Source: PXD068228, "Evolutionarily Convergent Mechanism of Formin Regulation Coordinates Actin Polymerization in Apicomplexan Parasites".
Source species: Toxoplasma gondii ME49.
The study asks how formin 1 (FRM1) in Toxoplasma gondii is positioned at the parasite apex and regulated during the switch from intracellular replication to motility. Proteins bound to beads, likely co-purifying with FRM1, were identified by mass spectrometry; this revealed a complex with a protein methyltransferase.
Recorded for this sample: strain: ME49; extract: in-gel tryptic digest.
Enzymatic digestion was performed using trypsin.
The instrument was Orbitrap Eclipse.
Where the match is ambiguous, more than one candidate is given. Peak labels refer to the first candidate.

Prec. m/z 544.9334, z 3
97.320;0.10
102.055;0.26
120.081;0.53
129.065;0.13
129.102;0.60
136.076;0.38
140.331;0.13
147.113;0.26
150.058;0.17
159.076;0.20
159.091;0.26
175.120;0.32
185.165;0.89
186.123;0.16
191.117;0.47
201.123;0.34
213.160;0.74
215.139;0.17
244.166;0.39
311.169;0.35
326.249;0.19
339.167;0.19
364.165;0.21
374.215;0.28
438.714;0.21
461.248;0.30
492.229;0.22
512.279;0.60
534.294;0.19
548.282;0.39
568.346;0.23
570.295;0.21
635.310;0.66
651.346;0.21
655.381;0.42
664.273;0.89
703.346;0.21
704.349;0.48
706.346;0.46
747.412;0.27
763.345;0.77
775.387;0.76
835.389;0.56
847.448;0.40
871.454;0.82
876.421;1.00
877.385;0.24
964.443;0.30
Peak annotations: 175.120 y1 +R | 374.215 y4 +GAA | 461.248 y5 +S | 548.282 y6 +S | 635.310 y7 +S | 706.346 y8 +A | 835.389 y9 +E | 964.443 y10 +E | 570.295 b6 | 339.167 b4-H2O | 651.346 b7-H2O | 102.055 a1
Peptide: EAGVVNVEEASSSGAAR 99%
Calculated monoisotopic mass: 1631.7751 Da
Error: +2.0 ppm
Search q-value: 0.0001
From protein: protein disulfide-isomerase (TGME49_224060, A0A125YVC1)
Organism: Toxoplasma gondii
Observed mass: 1631.778 Da